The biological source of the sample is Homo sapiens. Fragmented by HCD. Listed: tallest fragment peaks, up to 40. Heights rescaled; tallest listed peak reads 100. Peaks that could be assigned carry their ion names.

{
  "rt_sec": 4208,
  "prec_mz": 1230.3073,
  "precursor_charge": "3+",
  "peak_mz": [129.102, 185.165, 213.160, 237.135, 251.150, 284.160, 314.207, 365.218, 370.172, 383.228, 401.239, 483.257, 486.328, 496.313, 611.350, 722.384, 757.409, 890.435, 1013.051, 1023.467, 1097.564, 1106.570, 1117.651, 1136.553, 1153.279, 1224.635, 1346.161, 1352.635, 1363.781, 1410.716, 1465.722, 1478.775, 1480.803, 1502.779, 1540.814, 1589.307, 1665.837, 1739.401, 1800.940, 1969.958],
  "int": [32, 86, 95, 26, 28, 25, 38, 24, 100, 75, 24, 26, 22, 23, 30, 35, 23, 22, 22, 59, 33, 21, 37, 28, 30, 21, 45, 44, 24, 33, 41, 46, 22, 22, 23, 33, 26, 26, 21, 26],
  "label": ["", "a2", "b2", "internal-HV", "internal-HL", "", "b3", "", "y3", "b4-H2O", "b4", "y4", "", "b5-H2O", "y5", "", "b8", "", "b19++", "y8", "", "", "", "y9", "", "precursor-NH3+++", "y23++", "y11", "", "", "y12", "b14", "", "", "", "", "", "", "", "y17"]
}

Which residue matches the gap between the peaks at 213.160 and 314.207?
The two peaks differ by 101.047; this matches threonine (T), residue mass 101.048.

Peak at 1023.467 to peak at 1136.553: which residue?
Difference 113.086, in line with leucine or isoleucine (L/I) (residue mass 113.084).

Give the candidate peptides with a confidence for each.
  VLTSLGDAIKHLDDLKGTFAQLSELHC[Carbamidomethyl]DKLHVD [near certain]

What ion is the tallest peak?
The ion y3 gives the peak at m/z 370.172; it corresponds to the last 3 residues (HVD), charge 1+.

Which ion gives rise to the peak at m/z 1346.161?
The m/z 1346.161 peak is y23++, meaning the last 23 residues (HLDDLKGTFAQLSELHCDKLHVD), charge 2+.

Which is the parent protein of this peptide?
Hemoglobin subunit gamma-2 (HBG2, P69892), residues 68 to 100.

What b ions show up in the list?
b2, b3, b4, b8, b14 and b19.